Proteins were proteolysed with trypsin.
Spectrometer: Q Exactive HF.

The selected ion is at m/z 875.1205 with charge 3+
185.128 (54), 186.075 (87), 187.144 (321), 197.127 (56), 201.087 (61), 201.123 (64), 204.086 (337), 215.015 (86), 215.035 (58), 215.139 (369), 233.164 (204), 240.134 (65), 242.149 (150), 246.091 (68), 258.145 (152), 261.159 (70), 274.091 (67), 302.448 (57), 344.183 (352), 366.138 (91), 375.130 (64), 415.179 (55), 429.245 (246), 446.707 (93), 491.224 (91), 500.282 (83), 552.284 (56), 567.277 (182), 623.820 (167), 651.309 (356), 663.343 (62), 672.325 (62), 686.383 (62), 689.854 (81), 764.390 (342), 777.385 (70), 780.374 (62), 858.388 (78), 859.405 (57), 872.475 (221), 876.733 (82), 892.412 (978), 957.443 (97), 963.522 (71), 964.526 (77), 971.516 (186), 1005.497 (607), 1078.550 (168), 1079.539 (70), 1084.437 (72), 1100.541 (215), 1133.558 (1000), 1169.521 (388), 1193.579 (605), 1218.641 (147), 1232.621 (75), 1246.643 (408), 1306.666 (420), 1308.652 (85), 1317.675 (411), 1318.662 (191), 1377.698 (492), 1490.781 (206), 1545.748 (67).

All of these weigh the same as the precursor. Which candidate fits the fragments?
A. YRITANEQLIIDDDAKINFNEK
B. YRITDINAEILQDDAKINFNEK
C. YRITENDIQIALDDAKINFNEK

Option C: YRITENDIQIALDDAKINFNEK. b and y ions matched in the spectrum: 5 for A, 5 for B and 18 for C.

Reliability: 99%
Fragment assignments:
| m/z | ion |
|---|---|
| 651.31 | y5 |
| 764.39 | y6 +I |
| 963.52 | y8 +AK |
| 1078.55 | y9 +D |
| 1193.58 | y10 +D |
| 1306.67 | y11 +L |
| 1377.70 | y12 +A |
| 1490.78 | y13 +I |
| 663.34 | b5 |
| 777.39 | b6 +N |
| 892.41 | b7 +D |
| 446.71 | b7^2+ |
| 1005.50 | b8 +I |
| 1133.56 | b9 +Q |
| 567.28 | b9^2+ |
| 1246.64 | b10 +I |
| 623.82 | b10^2+ |
| 1317.68 | b11 +A |
| 258.15 | y2-H2O |
| 1218.64 | a10 |
| 185.13 | int(IA) |
| 187.14 | int(IT-CO) |
| 197.13 | int(IT-H2O) |
| 215.14 | int(IT) |
| 242.15 | int(IQ) |
| 344.18 | int(ITE) |
| 415.18 | int(ALDD) |
| 500.28 | int(RITE) |
| 964.53 | y8 iso1 |